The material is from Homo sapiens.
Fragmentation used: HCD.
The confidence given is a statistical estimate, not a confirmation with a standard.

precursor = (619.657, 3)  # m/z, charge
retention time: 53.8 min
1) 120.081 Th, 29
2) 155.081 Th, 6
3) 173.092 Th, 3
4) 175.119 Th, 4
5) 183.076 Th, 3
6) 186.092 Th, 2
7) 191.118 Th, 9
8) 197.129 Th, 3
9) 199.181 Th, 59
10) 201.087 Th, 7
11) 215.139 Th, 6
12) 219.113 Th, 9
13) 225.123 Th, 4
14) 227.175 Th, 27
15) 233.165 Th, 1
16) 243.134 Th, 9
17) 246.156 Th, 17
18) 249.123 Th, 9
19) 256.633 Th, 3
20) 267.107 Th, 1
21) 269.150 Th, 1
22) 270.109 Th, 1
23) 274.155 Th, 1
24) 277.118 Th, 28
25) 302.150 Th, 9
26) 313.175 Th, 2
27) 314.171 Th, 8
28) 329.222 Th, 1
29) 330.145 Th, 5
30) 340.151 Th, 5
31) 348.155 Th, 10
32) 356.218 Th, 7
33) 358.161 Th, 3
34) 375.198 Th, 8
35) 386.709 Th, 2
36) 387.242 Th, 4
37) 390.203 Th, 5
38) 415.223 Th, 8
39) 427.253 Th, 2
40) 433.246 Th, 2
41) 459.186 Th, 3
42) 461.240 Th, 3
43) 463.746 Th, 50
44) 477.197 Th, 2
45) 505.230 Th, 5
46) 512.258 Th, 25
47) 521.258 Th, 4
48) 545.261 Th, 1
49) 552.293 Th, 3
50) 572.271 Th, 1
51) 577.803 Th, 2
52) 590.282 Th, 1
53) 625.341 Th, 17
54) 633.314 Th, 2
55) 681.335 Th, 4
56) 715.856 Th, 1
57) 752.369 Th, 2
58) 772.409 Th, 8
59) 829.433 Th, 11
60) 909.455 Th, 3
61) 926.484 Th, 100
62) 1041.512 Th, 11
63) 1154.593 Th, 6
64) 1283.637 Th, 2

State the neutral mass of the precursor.
The m/z less the proton mass (1.00728), all multiplied by 3, is 1855.949 Da.

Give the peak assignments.
120.081  imm. F
155.081  internal-PG
173.092  internal-EA-CO
175.119  y_1
183.076  internal-EA-H2O
191.118  internal-AF-CO
199.181  a_2
201.087  internal-EA
215.139  internal-LE-CO
219.113  internal-AF
225.123  internal-LE-H2O
227.175  b_2
243.134  internal-LE
246.156  y_2
249.123  internal-FE-CO
256.633  y_4^2
267.107  internal-HE
270.109  internal-DPG
277.118  internal-FE
302.150  internal-PGF
313.175  y_5^2
314.171  internal-LEA
330.145  internal-EAF-H2O
340.151  internal-ELD-H2O
348.155  internal-EAF
356.218  b_3
358.161  internal-ELD
375.198  y_3
386.709  y_6^2
390.203  internal-FEL
415.223  y_7^2
427.253  b_4
461.240  internal-LEAF
463.746  y_8^2
477.197  internal-EAFE
505.230  internal-FELD
512.258  y_4
521.258  y_9^2
552.293  internal-PGFIH
577.803  y_10^2
625.341  y_5
633.314  y_11-H2O^2
681.335  internal-PGFIHE
715.856  y_12^2
772.409  y_6
829.433  y_7
909.455  y_8-NH3
926.484  y_8
1041.512  y_9
1154.593  y_10
1283.637  y_11

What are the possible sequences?
ILEAFELDPGFIHEAR - near certain, 99%

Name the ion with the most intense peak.
The peak at m/z 926.484 is y_8: the last 8 residues (PGFIHEAR), charge 1+.

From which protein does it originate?
Interleukin-9 receptor (IL9R, Q01113), residues 208 to 223.

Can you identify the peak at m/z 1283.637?
You are looking at y_11 at m/z 1283.637, which corresponds to the last 11 residues (ELDPGFIHEAR), charge 1+.

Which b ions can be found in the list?
b2, b3 and b4.